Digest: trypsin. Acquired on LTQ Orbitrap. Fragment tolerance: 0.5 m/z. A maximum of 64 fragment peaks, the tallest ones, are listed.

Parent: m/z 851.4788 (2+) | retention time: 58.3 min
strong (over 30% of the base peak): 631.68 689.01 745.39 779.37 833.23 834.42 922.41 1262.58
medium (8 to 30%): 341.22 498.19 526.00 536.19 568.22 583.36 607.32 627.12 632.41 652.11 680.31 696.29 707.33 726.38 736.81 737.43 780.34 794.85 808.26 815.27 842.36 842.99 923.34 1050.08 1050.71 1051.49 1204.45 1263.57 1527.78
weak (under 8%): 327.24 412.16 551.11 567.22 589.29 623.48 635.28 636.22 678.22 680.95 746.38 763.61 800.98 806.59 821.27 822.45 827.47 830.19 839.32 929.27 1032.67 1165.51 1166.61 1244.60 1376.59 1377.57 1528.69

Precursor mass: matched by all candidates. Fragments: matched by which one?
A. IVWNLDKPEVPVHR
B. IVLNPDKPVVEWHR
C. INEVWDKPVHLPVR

B, peptide IVLNPDKPVVEWHR. Looking at matched b and y ions, we get 8 for A, 19 for B and 4 for C.

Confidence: 99%
Assigned peaks:
* 412.16 = a4+
* 498.19 = y3+
* 526.00 = y8++
* 583.36 = y9++
* 627.12 = y4+
* 631.68 = y10++
* 635.28 = b6-NH3+
* 689.01 = y11++
* 726.38 = y5+
* 745.39 = y12++
* 794.85 = y13++
* 808.26 = y6-NH3+
* 842.36 = prec-H2O++
* 922.41 = y7+
* 923.34 = y7+ iso1
* 1050.71 = y8+
* 1165.51 = y9+
* 1244.60 = y10-H2O+
* 1262.58 = y10+
* 1263.57 = y10+ iso1
* 1376.59 = y11+
* 1527.78 = b13+
* 1528.69 = b13+ iso1